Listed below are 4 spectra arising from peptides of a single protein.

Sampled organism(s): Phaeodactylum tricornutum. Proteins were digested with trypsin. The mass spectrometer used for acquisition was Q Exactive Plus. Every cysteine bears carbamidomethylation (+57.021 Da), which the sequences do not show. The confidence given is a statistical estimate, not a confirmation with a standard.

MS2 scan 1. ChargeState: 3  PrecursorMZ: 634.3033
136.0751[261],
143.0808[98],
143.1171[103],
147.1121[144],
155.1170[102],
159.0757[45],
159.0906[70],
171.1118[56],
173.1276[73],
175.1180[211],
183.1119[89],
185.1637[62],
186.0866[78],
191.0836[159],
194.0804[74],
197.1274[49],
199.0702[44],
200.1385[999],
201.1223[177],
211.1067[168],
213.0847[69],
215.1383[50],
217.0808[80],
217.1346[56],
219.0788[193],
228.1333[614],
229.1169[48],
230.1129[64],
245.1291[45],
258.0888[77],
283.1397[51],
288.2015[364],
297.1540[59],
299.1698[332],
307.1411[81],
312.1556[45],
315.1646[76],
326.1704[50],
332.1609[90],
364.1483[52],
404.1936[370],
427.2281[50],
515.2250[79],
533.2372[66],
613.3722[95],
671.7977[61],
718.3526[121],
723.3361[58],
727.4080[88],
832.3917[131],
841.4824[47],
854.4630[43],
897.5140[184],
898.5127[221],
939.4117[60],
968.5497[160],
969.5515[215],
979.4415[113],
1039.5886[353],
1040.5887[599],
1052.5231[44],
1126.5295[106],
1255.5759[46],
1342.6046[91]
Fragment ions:
147.1121  y1
200.1385  a2
211.1067  b2-NH3
228.1333  b2
297.1540  b3-H2O
307.1411  y2
315.1646  b3
332.1609  internal SML
364.1483  internal SEF
404.1936  y3
515.2250  y4-H2O
533.2372  y4
718.3526  y6
832.3917  y7
1126.5295  y9
1255.5759  y10
1342.6046  y11
Leading candidate: VQSMLSEFFNGKEPCK
Posterior probability: 99%

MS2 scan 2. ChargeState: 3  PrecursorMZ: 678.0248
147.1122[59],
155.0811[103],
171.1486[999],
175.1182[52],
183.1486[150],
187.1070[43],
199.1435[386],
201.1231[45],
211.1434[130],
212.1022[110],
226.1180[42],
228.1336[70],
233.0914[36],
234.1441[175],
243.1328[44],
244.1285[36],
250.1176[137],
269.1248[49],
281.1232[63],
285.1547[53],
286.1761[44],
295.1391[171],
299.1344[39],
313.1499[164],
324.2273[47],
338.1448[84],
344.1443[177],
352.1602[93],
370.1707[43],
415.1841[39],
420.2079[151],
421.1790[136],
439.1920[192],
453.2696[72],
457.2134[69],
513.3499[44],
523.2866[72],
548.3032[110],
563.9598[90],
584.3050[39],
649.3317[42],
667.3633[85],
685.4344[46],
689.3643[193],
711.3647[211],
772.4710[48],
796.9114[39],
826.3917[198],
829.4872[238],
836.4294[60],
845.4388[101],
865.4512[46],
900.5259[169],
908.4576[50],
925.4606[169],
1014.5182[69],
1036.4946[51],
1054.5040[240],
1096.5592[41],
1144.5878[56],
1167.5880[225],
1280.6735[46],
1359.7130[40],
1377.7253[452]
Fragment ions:
147.1122  y1
155.0811  internal GP
171.1486  a2
183.1486  internal PI-CO
187.1070  internal VS
199.1435  b2
211.1434  internal PI
212.1022  internal GPG
226.1180  internal VSG-H2O
234.1441  y2
243.1328  internal IE
244.1285  internal VSG
269.1248  internal GPGG
286.1761  b3
299.1344  internal SGPG
313.1499  internal PGGT
324.2273  internal PII
344.1443  internal EVD
420.2079  y4
453.2696  internal PIIE
523.2866  internal PGGTPI
548.3032  y5
667.3633  internal PIIEVD
689.3643  y12(2+)
711.3647  y6
796.9114  y15(2+)
826.3917  y7
836.4294  y16-H2O(2+)
845.4388  y16(2+)
908.4576  y18-H2O(2+)
925.4606  y8
1036.4946  y9-H2O
1054.5040  y9
1167.5880  y10
1280.6735  y11
1359.7130  y12-H2O
1377.7253  y12
Leading candidate: VVSGPGGTPIIEVDYKGESK
Posterior probability: 99%

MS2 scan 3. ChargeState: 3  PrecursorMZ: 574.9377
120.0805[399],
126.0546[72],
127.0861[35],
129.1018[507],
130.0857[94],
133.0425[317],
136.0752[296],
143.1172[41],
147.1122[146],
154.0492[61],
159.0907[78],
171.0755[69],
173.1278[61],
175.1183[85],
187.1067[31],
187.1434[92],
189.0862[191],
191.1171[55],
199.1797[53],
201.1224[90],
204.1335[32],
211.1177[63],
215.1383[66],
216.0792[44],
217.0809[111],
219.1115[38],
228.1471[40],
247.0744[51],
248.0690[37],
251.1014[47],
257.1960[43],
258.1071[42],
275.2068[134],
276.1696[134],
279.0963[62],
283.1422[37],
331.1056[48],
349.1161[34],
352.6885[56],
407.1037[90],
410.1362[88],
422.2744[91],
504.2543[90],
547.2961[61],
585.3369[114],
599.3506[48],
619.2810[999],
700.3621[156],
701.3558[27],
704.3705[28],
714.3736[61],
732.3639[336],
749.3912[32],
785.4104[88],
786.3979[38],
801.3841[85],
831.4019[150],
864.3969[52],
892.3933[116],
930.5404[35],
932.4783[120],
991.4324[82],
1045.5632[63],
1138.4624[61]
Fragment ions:
120.0805  F immonium
129.1018  y1-H2O
130.0857  y1-NH3
133.0425  C(cam) immonium
136.0752  Y immonium
147.1122  y1
211.1177  b2-NH3
228.1471  b2
247.0744  internal MD
251.1014  internal DY-CO
257.1960  y2-H2O
275.2068  y2
276.1696  internal FK
279.0963  internal DY
407.1037  internal CMD
410.1362  internal MDY
422.2744  y3
504.2543  b4
585.3369  y4
619.2810  b5
700.3621  y5
704.3705  a6
732.3639  b6
831.4019  y6
864.3969  a7
892.3933  b7
991.4324  y7
1138.4624  b9
Leading candidate: ARFEDLCMDYFKK
Posterior probability: 99%
Likely also present: SESCTLLFADTHTLK, 3+, precursor 574.95. Ions: b2 217.0809, y5 599.3506, y6 714.3736, y7 785.4104, y8 932.4783, y9 1045.5632

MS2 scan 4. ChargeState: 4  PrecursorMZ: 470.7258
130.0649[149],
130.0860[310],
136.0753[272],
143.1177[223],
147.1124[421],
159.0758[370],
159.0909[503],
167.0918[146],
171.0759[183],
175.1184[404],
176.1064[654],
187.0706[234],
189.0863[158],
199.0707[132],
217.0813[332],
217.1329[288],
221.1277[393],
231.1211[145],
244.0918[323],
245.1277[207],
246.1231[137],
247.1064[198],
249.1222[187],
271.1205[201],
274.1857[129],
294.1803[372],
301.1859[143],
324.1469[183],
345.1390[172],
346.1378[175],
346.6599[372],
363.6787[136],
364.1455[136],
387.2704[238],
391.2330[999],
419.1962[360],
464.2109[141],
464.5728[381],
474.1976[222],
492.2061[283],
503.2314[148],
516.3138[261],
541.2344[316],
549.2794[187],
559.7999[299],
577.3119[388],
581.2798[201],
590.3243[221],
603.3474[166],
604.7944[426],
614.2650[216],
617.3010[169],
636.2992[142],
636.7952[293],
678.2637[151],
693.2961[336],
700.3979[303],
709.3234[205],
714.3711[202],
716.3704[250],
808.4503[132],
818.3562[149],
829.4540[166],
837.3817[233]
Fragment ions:
130.0860  y1-NH3
147.1124  y1
159.0909  W immonium
221.1277  a2
244.0918  internal DAG
249.1222  b2
294.1803  y2
345.1390  internal TDAG
346.1378  b3-H2O
364.1455  b3
391.2330  y3
464.2109  a5
474.1976  b5-H2O
492.2061  b5
549.2794  y9-CH4SO(2+)
577.3119  y4
581.2798  y9(2+)
636.2992  y10-H2O(2+)
636.7952  y10-NH3(2+)
714.3711  y5
Leading candidate: FTDAGVQGDM(ox)KHWPFK
Posterior probability: 99%

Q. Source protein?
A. Protein heat shock protein Hsp70 (HSP70A, B7FQ84).

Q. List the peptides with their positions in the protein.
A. FTDAGVQGDMKHWPFK (79-94), VVSGPGGTPIIEVDYKGESK (95-114), ARFEDLCMDYFKK (301-313), VQSMLSEFFNGKEPCK (347-362).

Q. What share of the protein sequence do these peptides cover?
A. They account for 65 of the protein's 653 residues (10%).